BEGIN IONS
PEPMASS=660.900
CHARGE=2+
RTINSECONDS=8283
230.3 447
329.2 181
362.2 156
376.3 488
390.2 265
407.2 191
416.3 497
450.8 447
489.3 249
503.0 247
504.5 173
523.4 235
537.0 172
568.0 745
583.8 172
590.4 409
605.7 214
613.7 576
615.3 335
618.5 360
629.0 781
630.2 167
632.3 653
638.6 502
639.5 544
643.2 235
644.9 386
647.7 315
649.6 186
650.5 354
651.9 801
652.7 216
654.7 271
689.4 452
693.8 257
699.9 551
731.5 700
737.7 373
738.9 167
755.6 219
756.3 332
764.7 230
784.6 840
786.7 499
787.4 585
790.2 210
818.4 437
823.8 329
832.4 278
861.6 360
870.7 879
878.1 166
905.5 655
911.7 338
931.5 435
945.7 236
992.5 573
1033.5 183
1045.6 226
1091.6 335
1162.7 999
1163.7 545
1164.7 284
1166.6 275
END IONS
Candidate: (tmt)-C(cam)IEVTIK(tmt) (70%); (tmt)-C(cam)LEVTLK(tmt) (25%)
The I/L forms fit the peaks equally well.
Neutral mass: 1319.785 Da
Fragment annotation (first sequence): 362.2 (a_1); 376.3 (y_1); 390.2 (b_1); 489.3 (y_2); 590.4 (y_3); 632.3 (b_3); 651.9 (prec-H2O(2+)); 689.4 (y_4); 731.5 (b_4); 818.4 (y_5); 832.4 (b_5); 931.5 (y_6)

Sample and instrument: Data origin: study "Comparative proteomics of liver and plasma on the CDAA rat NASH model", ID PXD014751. Material from Rattus norvegicus was analysed. The sample was digested using trypsin. Instrument and fragmentation method: Orbitrap Fusion Lumos, CID. MS2 resolution: low (0.5 m/z tolerance).